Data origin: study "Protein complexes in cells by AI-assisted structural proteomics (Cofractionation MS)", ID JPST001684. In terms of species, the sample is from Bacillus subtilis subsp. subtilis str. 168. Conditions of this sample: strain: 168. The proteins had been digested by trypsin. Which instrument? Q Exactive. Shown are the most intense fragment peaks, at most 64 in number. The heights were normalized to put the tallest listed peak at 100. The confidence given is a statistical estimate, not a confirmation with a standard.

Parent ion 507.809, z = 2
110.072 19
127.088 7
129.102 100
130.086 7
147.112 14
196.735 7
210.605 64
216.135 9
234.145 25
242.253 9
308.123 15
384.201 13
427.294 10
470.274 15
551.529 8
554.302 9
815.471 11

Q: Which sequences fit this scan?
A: KAVFVHVSK (confident, 99%)

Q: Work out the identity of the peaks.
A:
110.072 imm H
129.102 y1-H2O
130.086 y1-NH3
147.112 y1
216.135 y2-H2O
234.145 y2
384.201 internal FVH
470.274 y4
815.471 y7

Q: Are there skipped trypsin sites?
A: The chain stayed uncut after K1, which makes 1.

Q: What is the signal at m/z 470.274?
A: The ion y4 accounts for m/z 470.274: the last 4 residues (HVSK), charge 1+.